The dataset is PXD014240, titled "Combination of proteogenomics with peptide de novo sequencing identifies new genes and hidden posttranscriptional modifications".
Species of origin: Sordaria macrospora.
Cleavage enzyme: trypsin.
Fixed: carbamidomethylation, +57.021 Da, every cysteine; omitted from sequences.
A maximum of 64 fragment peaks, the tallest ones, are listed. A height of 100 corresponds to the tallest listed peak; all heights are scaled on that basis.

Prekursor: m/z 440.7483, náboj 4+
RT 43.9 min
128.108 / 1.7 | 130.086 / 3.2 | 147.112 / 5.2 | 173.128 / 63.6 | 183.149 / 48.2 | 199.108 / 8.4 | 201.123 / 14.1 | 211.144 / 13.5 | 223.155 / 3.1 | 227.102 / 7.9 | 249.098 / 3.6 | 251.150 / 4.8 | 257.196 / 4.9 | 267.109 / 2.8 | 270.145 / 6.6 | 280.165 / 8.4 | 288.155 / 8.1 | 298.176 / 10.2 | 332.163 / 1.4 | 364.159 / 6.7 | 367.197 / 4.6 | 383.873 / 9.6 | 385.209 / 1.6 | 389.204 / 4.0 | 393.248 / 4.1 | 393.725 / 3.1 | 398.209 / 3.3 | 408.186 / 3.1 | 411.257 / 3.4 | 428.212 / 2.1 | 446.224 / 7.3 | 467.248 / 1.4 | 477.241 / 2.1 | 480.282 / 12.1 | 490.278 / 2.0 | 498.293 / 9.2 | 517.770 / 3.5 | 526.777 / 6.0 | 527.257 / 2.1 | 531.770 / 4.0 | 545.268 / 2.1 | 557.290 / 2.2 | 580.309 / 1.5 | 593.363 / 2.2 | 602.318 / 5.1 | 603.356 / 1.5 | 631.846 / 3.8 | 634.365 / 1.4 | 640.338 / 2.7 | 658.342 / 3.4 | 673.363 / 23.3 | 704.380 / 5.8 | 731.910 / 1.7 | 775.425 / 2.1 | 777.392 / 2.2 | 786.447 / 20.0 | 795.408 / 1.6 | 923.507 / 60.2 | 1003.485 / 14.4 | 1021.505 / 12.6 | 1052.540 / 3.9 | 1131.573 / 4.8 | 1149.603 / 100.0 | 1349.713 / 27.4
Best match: PISISLPEHLARPSDK
Match probability: 0.99
Modifications: none
Formula: C78H130N22O24
Calculated mass: 1758.9628 Da
Bond coverage: 12 of 15
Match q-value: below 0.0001
From protein: Heterokaryon incompatibility domain-containing protein (SMACR_08522, A0A8S8ZHQ2)
Neutral mass: 1758.964 Da
Order taken from the database: P1-I2, P13-D15
Fragment ions:
1149.60 y10
173.13 internal IS-28
923.51 y8
183.15 a2
1349.71 y12
673.36 y6
786.45 y7
201.12 internal IS
211.14 b2
480.28 b5-18
298.18 b3
383.87 y10(3+)
498.29 b5
199.11 internal PE-28
280.17 b3-18
288.16 internal SIS
227.10 internal PE
446.22 y4
364.16 internal PEH
270.15 internal SIS-18
526.78 y9(2+)
704.38 internal PEHLAR
147.11 y1
602.32 y5
251.15 internal HL
393.25 b4-18
1052.54 y9
631.85 y11(2+)
249.10 internal EH-18
517.77 y9-18(2+)
411.26 b4
130.09 y1-17
393.73 y7(2+)
223.16 internal HL-28
267.11 internal EH
593.36 b6-18
775.43 y14(2+)
428.21 y4-18
731.91 y13(2+)
385.21 y7-17(2+)